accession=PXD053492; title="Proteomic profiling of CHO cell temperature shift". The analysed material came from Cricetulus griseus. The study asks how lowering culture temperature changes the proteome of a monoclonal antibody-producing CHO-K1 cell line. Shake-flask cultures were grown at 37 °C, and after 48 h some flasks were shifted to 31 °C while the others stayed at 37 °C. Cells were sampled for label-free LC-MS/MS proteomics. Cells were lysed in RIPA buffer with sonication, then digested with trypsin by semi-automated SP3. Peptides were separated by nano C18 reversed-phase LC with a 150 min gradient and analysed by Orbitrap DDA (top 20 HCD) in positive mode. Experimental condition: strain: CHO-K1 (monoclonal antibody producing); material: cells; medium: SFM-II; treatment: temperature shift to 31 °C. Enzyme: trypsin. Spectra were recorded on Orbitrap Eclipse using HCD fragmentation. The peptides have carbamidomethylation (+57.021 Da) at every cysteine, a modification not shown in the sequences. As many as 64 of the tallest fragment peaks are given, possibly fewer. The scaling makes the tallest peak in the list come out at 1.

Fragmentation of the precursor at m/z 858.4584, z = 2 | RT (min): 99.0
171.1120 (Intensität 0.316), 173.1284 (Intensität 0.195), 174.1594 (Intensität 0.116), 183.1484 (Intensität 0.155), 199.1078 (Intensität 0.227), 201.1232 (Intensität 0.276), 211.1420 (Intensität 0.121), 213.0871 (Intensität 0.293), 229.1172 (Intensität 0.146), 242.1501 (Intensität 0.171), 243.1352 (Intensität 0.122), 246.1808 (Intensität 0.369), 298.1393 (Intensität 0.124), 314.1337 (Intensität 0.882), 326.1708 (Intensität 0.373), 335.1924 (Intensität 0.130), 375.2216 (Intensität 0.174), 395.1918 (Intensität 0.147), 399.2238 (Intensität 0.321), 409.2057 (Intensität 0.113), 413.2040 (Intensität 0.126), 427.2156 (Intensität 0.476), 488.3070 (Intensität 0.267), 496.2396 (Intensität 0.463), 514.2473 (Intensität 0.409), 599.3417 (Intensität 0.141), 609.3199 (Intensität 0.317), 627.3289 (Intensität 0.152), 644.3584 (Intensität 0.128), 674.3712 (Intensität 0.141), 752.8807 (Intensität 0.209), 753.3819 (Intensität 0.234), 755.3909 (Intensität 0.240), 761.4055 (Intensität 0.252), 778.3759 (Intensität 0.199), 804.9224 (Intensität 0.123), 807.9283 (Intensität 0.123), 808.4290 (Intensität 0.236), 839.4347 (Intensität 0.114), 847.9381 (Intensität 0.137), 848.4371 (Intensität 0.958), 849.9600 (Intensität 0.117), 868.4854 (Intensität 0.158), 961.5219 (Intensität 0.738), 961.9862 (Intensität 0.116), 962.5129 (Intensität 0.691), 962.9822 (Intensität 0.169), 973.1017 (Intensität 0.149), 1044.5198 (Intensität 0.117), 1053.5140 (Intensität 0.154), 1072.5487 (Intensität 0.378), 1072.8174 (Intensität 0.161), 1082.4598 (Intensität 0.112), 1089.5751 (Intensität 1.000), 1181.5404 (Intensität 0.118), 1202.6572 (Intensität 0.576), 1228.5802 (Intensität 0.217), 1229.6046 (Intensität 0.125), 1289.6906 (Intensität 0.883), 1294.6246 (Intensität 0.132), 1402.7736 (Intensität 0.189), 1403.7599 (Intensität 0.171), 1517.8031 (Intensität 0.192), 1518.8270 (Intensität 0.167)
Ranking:
1. TPDLSIQLSSADLEVK 0.99
Modified residues: none; Precursor mass error: +2.0 ppm; Cleavages seen: 13 of 15; Protein's organism: Cricetulus griseus; Precursor neutral mass: 1714.902 Da
Fragment assignments: 171.1120 [a2], 173.1284 [int LS-28], 199.1078 [b2], 201.1232 [int LS], 213.0871 [int PD], 229.1172 [int DL], 242.1501 [int IQ], 243.1352 [int LE], 246.1808 [y2], 314.1337 [b3], 326.1708 [int PDL], 375.2216 [y3], 399.2238 [a4], 409.2057 [b4-18], 413.2040 [int PDLS], 427.2156 [b4], 488.3070 [y4], 496.2396 [b5-18], 514.2473 [b5], 599.3417 [a6], 609.3199 [b6-18], 627.3289 [b6], 674.3712 [y6], 755.3909 [b7], 761.4055 [y7], 807.9283 [y15^2], 808.4290 [y15^2 isotope], 848.4371 [y8], 868.4854 [b8], 961.5219 [y9], 1072.5487 [y10-17], 1089.5751 [y10], 1202.6572 [y11], 1289.6906 [y12], 1402.7736 [y13], 1517.8031 [y14]